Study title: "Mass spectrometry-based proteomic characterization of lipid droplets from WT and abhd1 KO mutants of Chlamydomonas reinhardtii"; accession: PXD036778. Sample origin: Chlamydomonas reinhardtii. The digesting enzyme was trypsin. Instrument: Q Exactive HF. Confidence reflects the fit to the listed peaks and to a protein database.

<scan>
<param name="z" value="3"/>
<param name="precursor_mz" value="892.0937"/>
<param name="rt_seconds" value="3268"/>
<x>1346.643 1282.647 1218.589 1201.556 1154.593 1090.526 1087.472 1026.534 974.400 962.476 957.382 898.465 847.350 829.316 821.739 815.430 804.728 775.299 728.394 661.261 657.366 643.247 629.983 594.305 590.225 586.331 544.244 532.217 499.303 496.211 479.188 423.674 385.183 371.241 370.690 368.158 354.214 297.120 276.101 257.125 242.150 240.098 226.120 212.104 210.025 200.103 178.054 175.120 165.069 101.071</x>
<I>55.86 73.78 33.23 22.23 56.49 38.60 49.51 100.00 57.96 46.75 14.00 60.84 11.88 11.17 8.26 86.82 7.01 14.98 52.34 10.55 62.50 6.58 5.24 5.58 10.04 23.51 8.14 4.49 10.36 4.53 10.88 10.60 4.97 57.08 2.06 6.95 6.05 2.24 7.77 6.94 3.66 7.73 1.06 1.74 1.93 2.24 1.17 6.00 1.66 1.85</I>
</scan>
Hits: {"M[Oxidation]QGEQANAQLLQQQQM[Oxidation]SAASQPVR": "99%"}
Chemical formula: C107H180N36O40S2
Theoretical neutral mass: 2673.2599 Da
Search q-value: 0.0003
From protein: Ras-related protein Rab-1 (CHLRE_15g641800v5, A0A2K3CWV9)
Position in protein: 142-165
Observed mass: 2673.259 Da
Identified fragments: immonium Q at 101.071, y1 at 175.120, internal-QA at 200.103, b2-CH4SO at 212.104, internal-QP at 226.120, internal-QL at 242.150, internal-QQ at 257.125, b2 at 276.101, y3-NH3 at 354.214, y3 at 371.241, internal-QQQ at 385.183, y4 at 499.303, internal-QQQM[Oxidation] at 532.217, y5 at 586.331, b5 at 590.225, b6-H2O at 643.247, y6 at 657.366, b6 at 661.261, y7 at 728.394, b7 at 775.299, y8 at 815.430, b8-NH3 at 829.316, b9-NH3 at 957.382, y9 at 962.476, b9 at 974.400, y10-CH4SO at 1026.534, b10 at 1087.472, y10 at 1090.526, y11-CH4SO at 1154.593, y11-NH3 at 1201.556, y11 at 1218.589, y12-CH4SO at 1282.647, y12 at 1346.643